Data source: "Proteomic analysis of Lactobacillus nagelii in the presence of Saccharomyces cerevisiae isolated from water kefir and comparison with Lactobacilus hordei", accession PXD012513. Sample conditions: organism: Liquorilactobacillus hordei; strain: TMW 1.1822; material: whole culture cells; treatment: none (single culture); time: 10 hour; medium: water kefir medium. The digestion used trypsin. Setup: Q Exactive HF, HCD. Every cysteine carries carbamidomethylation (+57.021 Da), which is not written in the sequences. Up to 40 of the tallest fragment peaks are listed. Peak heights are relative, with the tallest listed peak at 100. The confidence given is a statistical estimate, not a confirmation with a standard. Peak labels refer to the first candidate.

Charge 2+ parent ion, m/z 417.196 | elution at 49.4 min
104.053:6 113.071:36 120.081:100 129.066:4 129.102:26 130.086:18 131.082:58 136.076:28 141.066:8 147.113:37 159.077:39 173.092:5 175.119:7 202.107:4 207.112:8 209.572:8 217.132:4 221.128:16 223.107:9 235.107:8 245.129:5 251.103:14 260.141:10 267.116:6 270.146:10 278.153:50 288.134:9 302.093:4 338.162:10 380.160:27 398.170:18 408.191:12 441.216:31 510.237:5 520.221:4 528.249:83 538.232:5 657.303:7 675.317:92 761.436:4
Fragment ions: 120.081 (Imm-F), 675.317 (y5), 528.249 (y4), 131.082 (a2), 278.153 (y2), 159.077 (b2), 147.113 (y1), 441.216 (y3), 136.076 (Imm-Y), 380.160 (internal FSY-H2O), 129.102 (y1-H2O), 398.170 (internal FSY), 130.086 (y1-NH3), 251.103 (internal SY), 408.191 (precursor-H2O(2+)), 260.141 (y2-H2O), 338.162 (y5(2+)), 288.134 (b3-H2O), 223.107 (internal SY-CO), 235.107 (internal FS), 141.066 (b2-H2O), 207.112 (internal FS-CO), 657.303 (y5-H2O), 104.053 (Imm-M), 510.237 (y4-H2O), 538.232 (b5-H2O)
Match: GTFSYMK (very high)
Formula: C38H56N8O11S
Calculated mass: 832.3789 Da
Intensity explained: 86%
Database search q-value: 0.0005
Neutral mass: 832.377 Da
Residues the ladder does not order: G1-T2